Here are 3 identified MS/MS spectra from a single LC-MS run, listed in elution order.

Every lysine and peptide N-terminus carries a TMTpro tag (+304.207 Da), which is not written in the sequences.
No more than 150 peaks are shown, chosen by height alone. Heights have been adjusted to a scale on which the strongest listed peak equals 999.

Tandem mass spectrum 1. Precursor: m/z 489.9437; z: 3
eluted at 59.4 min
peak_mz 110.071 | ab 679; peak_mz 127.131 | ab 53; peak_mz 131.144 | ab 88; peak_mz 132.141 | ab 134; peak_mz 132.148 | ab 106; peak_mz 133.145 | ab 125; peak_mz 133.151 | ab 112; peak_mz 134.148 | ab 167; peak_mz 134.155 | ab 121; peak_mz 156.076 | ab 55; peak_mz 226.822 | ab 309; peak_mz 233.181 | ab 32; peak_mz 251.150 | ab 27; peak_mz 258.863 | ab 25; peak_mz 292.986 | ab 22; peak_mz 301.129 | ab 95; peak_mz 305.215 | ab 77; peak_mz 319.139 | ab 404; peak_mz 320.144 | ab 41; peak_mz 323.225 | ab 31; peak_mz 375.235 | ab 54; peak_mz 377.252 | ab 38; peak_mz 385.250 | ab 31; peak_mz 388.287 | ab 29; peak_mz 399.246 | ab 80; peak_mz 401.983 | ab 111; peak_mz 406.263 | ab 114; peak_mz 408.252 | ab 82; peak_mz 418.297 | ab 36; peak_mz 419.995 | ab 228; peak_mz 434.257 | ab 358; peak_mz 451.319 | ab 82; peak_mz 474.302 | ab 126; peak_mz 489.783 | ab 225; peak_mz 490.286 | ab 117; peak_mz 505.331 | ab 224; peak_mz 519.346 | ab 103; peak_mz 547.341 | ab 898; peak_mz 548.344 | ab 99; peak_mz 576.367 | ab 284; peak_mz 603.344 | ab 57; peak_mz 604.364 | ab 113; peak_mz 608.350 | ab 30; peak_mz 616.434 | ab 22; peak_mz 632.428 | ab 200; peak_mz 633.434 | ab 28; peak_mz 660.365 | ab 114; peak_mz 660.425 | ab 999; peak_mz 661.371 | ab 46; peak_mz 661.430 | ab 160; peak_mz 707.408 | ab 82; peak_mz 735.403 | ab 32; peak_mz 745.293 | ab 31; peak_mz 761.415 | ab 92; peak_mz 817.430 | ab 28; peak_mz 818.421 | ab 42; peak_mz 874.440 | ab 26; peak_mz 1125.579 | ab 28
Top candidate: TVAMTGEVSLR [almost certain]
PTMs: only the fixed ones; Monoisotopic mass: 1466.8088 Da; Precursor error: +0.4 ppm
Labelled peaks: 127.131 (reporter), 131.144 (reporter), 132.141 (reporter), 132.148 (reporter), 133.145 (reporter), 133.151 (reporter), 134.148 (reporter), 134.155 (reporter), 305.215 (whole tag), 375.235 (y3), 406.263 (b1), 474.302 (y4), 505.331 (b2), 576.367 (b3), 603.344 (y5), 660.365 (y6), 661.371 (y6 M+1), 707.408 (b4), 761.415 (y7), 874.440 (y8-H2O)

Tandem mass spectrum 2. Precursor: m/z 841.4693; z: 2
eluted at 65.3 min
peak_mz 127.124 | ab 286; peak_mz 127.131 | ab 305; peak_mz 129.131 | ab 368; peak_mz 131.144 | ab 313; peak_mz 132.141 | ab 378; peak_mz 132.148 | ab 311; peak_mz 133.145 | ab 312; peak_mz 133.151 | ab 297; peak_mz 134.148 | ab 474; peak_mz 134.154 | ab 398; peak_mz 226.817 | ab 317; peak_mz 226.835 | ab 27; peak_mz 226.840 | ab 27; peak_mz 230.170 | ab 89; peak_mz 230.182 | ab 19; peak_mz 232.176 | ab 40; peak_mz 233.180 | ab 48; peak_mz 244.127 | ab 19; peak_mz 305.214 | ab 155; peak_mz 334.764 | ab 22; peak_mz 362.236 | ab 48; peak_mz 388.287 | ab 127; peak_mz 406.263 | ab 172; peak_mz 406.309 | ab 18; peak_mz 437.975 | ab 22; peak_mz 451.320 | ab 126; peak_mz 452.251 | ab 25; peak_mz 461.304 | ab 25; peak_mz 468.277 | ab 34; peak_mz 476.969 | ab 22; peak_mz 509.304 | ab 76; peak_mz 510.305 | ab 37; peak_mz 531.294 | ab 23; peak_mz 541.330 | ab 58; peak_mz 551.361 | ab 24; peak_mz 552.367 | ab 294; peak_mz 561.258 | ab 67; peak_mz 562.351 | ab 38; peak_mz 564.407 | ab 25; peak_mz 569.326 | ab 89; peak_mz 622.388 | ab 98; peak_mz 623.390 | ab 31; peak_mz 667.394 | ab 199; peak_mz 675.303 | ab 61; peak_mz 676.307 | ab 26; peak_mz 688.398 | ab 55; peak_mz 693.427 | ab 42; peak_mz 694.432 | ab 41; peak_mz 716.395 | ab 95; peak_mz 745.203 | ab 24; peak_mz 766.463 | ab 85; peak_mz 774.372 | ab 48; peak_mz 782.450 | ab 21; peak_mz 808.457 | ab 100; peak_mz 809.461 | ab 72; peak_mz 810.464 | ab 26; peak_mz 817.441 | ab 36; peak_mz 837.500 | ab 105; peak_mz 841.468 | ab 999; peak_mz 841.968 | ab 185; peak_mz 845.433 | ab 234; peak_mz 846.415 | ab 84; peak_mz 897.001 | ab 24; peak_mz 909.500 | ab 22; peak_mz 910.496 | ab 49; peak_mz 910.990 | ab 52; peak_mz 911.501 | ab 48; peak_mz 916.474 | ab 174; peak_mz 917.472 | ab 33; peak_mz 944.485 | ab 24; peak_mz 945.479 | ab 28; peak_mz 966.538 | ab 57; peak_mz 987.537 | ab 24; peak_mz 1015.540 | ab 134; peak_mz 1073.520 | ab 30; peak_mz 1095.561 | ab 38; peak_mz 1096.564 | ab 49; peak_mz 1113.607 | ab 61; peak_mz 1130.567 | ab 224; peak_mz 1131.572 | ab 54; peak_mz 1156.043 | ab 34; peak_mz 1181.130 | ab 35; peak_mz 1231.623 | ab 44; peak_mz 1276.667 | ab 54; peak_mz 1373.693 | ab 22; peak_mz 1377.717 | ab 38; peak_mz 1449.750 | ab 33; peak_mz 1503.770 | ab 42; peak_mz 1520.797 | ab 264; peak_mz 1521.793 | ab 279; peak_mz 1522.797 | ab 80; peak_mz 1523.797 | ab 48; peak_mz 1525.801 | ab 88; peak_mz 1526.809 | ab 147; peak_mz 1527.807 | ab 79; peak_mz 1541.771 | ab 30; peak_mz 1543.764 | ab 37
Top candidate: TYFEAVDTK [almost certain]
PTMs: only the fixed ones; Monoisotopic mass: 1680.9220 Da; Precursor error: +1.2 ppm
Labelled peaks: 127.124 (reporter), 127.131 (reporter), 129.131 (reporter), 131.144 (reporter), 132.141 (reporter), 132.148 (reporter), 133.145 (reporter), 133.151 (reporter), 134.148 (reporter), 134.154 (reporter), 305.214 (whole tag), 406.263 (b1), 451.320 (y1), 541.330 (a2), 552.367 (y2), 569.326 (b2), 667.394 (y3), 688.398 (a3), 716.395 (b3), 766.463 (y4), 817.441 (a4), 837.500 (y5), 841.468 (p++), 841.968 (p++ M+1), 845.433 (b4), 916.474 (b5), 917.472 (b5 M+1), 966.538 (y6), 1015.540 (b6), 1113.607 (y7), 1130.567 (b7), 1131.572 (b7 M+1), 1231.623 (b8), 1276.667 (y8)

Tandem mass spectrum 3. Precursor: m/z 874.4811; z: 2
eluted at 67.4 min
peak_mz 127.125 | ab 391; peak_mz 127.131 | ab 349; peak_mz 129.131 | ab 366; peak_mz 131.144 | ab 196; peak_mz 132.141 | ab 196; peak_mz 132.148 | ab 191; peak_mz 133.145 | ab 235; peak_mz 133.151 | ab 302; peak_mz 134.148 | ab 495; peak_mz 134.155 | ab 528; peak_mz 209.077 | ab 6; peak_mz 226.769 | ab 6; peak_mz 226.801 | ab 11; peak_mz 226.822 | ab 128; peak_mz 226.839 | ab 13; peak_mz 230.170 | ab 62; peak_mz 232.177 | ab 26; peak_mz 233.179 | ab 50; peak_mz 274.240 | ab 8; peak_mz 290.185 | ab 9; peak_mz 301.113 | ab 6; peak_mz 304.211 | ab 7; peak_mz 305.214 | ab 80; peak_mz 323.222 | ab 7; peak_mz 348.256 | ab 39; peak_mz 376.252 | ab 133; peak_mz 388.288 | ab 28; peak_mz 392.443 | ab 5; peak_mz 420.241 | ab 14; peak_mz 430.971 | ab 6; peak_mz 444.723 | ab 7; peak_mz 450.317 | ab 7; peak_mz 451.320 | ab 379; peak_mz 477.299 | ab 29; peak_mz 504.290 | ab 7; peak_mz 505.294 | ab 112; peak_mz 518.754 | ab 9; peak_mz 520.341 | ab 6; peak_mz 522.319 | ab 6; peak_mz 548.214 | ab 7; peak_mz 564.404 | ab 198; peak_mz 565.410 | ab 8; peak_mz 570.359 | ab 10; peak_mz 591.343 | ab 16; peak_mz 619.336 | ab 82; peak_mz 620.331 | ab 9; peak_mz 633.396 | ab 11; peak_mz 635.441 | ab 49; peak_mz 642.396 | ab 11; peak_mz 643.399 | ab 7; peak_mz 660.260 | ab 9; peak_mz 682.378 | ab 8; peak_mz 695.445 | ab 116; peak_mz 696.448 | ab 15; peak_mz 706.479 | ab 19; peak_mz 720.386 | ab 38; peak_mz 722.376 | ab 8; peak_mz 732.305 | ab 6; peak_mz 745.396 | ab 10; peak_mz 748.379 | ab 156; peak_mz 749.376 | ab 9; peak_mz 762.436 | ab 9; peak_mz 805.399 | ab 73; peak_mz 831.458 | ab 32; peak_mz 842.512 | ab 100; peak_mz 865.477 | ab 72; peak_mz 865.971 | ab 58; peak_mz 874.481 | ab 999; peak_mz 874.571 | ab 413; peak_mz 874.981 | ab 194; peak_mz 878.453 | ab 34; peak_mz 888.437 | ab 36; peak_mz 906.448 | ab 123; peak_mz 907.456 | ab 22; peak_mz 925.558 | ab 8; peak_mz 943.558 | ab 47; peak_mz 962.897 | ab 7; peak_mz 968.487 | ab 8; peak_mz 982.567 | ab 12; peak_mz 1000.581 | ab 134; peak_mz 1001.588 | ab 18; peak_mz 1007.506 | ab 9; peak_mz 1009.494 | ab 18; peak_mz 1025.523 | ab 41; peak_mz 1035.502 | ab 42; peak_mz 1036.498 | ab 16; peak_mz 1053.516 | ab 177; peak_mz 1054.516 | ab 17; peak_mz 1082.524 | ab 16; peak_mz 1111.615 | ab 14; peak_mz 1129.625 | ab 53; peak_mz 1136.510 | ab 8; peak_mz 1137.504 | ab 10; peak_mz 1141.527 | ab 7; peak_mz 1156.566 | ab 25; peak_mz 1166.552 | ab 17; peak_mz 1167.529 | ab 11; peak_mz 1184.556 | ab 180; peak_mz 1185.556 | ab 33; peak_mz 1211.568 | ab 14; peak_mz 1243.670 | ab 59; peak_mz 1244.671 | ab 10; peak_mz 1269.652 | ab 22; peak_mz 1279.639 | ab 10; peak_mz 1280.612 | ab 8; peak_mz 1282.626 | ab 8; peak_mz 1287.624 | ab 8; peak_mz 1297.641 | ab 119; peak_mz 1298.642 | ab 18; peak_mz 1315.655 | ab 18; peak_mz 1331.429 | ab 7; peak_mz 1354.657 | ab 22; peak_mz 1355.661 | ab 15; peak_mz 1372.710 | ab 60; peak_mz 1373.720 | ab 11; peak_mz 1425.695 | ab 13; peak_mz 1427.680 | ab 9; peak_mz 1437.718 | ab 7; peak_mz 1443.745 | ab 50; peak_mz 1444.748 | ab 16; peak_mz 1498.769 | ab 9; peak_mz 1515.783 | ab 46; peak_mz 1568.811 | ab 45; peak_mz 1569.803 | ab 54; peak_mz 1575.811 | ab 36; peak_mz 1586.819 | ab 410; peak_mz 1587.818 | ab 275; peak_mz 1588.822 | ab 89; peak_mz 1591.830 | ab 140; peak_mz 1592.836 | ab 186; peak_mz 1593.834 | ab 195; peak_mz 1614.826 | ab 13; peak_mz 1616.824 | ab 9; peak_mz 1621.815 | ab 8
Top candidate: AENEGTFMLK [almost certain]
PTMs: only the fixed ones; Monoisotopic mass: 1746.9472 Da; Precursor error: +0.3 ppm
Labelled peaks: 127.125 (reporter), 127.131 (reporter), 129.131 (reporter), 131.144 (reporter), 132.141 (reporter), 132.148 (reporter), 133.145 (reporter), 133.151 (reporter), 134.148 (reporter), 134.155 (reporter), 301.113 (NEG internal), 305.214 (whole tag), 348.256 (a1), 376.252 (b1), 451.320 (y1), 477.299 (a2), 505.294 (b2), 564.404 (y2), 565.410 (y2 M+1), 591.343 (a3), 619.336 (b3), 695.445 (y3), 696.448 (y3 M+1), 720.386 (a4), 748.379 (b4), 749.376 (b4 M+1), 805.399 (b5), 842.512 (y4), 865.477 (p-H2O++), 874.481 (p++), 874.981 (p++ M+1), 878.453 (a6), 888.437 (b6-H2O), 906.448 (b6), 907.456 (b6 M+1), 925.558 (y5-H2O), 943.558 (y5), 982.567 (y6-H2O), 1000.581 (y6), 1001.588 (y6 M+1), 1025.523 (a7), 1035.502 (b7-H2O), 1036.498 (b7-H2O M+1), 1053.516 (b7), 1054.516 (b7 M+1), 1111.615 (y7-H2O), 1129.625 (y7), 1156.566 (a8), 1166.552 (b8-H2O), 1167.529 (b8-NH3), 1184.556 (b8), 1185.556 (b8 M+1), 1243.670 (y8), 1244.671 (y8 M+1), 1269.652 (a9), 1279.639 (b9-H2O), 1280.612 (b9-NH3), 1297.641 (b9), 1298.642 (b9 M+1), 1372.710 (y9), 1373.720 (y9 M+1)

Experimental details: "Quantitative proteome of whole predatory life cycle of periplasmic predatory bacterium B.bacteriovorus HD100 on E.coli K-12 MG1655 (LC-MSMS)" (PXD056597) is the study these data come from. The specimen is from Bdellovibrio bacteriovorus HD100. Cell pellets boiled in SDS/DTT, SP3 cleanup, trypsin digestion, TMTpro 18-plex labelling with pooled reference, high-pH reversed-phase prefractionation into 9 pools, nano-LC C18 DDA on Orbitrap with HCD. Recorded for this sample: strain: HD100 and K-12 MG1655; material: cell pellet; genotype: wild type; medium: Ca/HEPES buffer. Proteolytic enzyme: trypsin. Instrument used: Orbitrap Fusion Lumos.